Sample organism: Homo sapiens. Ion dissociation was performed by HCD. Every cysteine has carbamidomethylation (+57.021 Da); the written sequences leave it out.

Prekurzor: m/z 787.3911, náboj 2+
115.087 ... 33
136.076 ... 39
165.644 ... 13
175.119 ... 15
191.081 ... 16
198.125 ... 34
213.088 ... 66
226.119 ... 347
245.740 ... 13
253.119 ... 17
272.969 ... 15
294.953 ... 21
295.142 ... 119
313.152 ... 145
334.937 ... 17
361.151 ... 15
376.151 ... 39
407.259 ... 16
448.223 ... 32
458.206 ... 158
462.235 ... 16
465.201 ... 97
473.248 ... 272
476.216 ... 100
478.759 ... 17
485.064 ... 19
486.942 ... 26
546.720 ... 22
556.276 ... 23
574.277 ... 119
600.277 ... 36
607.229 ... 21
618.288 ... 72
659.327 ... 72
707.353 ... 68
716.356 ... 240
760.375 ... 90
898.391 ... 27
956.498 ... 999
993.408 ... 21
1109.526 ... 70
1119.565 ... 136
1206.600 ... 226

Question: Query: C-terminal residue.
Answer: It is arginine (R).

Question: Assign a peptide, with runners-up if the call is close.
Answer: AAPQSYPVTWPGSGR [high, 99%]

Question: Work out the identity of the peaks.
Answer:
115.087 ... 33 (a2)
136.076 ... 39 (immonium Y)
165.644 ... 13 (?)
175.119 ... 15 (y1)
191.081 ... 16 (?)
198.125 ... 34 (PQ-CO internal)
213.088 ... 66 (?)
226.119 ... 347 (PQ internal)
245.740 ... 13 (?)
253.119 ... 17 (?)
272.969 ... 15 (?)
294.953 ... 21 (?)
295.142 ... 119 (PQS-H2O internal)
313.152 ... 145 (PQS internal)
334.937 ... 17 (?)
361.151 ... 15 (?)
376.151 ... 39 (?)
407.259 ... 16 (?)
448.223 ... 32 (?)
458.206 ... 158 (?)
462.235 ... 16 (?)
465.201 ... 97 (?)
473.248 ... 272 (y5)
476.216 ... 100 (PQSY internal)
478.759 ... 17 (y9²⁺)
485.064 ... 19 (?)
486.942 ... 26 (?)
546.720 ... 22 (?)
556.276 ... 23 (?)
574.277 ... 119 (?)
600.277 ... 36 (b6-H2O)
607.229 ... 21 (?)
618.288 ... 72 (b6)
659.327 ... 72 (y6)
707.353 ... 68 (y13-H2O²⁺)
716.356 ... 240 (y13²⁺)
760.375 ... 90 (y7)
898.391 ... 27 (?)
956.498 ... 999 (y9)
993.408 ... 21 (?)
1109.526 ... 70 (?)
1119.565 ... 136 (y10)
1206.600 ... 226 (y11)

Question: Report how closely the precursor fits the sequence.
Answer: Calculated m/z: 787.3915; error: -0.5 ppm.

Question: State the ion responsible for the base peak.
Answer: The signal at m/z 956.498 is annotated y9: the last 9 residues (PVTWPGSGR), charge 1+.

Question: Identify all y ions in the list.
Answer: y1, y5, y6, y7, y9, y10, y11 and y13.